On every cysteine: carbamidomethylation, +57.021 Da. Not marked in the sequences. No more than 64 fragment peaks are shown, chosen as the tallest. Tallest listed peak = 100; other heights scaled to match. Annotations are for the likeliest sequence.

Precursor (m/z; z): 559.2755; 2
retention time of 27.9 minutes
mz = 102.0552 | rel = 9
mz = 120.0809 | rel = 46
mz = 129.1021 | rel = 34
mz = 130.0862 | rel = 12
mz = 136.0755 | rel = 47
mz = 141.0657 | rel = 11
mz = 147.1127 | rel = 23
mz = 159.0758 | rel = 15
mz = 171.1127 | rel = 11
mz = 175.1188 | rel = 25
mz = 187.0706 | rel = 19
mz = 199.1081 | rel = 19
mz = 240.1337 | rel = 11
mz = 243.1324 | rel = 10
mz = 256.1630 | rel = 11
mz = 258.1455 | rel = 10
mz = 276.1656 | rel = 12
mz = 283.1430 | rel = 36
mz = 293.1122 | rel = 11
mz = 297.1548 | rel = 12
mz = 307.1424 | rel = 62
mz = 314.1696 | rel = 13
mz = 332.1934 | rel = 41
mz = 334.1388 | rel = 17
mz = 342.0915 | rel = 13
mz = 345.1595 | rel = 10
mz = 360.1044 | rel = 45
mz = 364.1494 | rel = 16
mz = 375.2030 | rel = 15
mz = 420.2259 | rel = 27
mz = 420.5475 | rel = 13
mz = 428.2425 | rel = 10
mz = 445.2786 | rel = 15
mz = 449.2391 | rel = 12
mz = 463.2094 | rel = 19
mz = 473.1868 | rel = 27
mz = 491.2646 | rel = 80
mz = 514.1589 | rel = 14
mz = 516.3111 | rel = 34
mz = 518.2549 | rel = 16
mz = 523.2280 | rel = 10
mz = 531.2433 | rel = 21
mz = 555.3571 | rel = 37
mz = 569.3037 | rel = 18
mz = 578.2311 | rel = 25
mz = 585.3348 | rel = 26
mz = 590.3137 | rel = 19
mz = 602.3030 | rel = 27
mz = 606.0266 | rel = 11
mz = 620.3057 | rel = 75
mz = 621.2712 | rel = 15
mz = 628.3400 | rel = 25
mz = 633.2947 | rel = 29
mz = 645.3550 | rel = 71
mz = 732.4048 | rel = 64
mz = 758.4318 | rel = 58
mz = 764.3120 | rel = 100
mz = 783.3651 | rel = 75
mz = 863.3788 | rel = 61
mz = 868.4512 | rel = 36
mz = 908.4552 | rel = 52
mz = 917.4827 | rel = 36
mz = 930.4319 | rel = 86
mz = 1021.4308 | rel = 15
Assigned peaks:
y6: 645.3550
y7: 758.4318
b3: 360.1044
y3: 332.1934
y5: 516.3111
y1-H2O: 129.1021
b4: 473.1868
y6-NH3: 628.3400
y1: 147.1127
y4: 445.2786
b3-H2O: 342.0915
internal-LEA: 314.1696
y1-NH3: 130.0862
y4-NH3: 428.2425
y2-NH3: 258.1455
immonium E: 102.0552
Best match: (fo)-SDELEAIGQK (confidence 85%)
Modified residues: formylation on the N-terminus
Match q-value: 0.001
Protein: Eukaryotic translation initiation factor 3 subunit A (CHLRE_13g564250v5, A0A2K3CZ51)
Protein positions: 22-31
Protein's organism: Chlamydomonas reinhardtii
Order taken from the database: S1-E3, G8-Q9

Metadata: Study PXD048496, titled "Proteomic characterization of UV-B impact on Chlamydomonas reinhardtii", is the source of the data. Sample: Chlamydomonas reinhardtii. Recorded for this sample: material: cells, membrane-enriched pellet; treatment: control (UV-B blocked); time: 16 h; medium: High Salt Medium. Digested with trypsin. The spectra were recorded on Q Exactive HF.